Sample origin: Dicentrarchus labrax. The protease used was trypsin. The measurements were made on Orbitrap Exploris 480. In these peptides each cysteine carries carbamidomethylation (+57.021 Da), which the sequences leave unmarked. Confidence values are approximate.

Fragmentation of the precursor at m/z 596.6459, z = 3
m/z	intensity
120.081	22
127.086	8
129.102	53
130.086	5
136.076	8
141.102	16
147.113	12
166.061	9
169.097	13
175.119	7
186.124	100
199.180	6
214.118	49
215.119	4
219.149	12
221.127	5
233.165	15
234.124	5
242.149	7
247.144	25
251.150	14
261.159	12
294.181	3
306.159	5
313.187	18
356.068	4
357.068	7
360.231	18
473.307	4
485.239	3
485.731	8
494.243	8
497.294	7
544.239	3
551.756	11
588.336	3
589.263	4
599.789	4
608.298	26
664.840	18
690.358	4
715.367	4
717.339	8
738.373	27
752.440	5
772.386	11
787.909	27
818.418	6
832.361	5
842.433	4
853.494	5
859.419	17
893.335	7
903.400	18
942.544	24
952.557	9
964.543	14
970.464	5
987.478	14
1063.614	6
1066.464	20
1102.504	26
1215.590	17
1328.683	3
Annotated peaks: 120.081: immonium F, 129.102: y1-H2O, 130.086: y1-NH3, 147.113: y1, 186.124: a2, 214.118: b2, 219.149: internal VF-CO, 233.165: internal FI-CO, 247.144: internal VF, 261.159: internal FI, 306.159: y5-NH3^2, 313.187: b3, 360.231: internal VFI, 485.239: y9-H2O^2, 485.731: y9-NH3^2, 494.243: y9^2, 497.294: y4, 551.756: y10^2, 599.789: y11-NH3^2, 608.298: y11^2, 664.840: y12^2, 715.367: y6, 738.373: y13^2, 772.386: y7, 787.909: y14^2, 859.419: y8, 987.478: y9, 1102.504: y10, 1215.590: y11, 1328.683: y12
Ranked matches: {"NVVFIIDQSGSMHGRK": "99%"}
PTMs: none
Molecular formula: C77H126N24O23S
Cleavages seen: 11 of 15
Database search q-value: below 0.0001